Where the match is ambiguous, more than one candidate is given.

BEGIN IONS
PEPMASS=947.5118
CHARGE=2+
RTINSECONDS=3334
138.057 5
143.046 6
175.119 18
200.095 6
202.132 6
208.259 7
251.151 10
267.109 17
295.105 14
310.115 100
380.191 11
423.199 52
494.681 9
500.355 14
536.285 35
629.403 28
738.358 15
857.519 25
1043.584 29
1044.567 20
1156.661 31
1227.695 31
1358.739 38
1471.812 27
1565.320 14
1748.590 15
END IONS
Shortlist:
* [+43.0058]-EHLLMALADLDELLVR - probable
Mods: carbamylation on the N-terminus
Formula: C83H140N22O26S
Calculated mass: 1893.0030 Da
Mass error: +3.2 ppm
Matched intensity: 78%
Bonds covered: 10 of 15
Peak assignments:
310.115  b2
423.199  b3
1358.739  y12
536.285  b4
1227.695  y11
1156.661  y10
1043.584  y9
629.403  y5
1471.812  y13
857.519  y7
175.119  y1
738.358  b6
500.355  y4
251.151  internal HL

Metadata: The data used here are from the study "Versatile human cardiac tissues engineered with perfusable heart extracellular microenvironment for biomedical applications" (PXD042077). Sample from Sus scrofa domesticus. Experimental condition: material: decellularized heart extracellular matrix hydrogel. Enzyme: trypsin. Note that the data were acquired on Q Exactive HF with HCD fragmentation.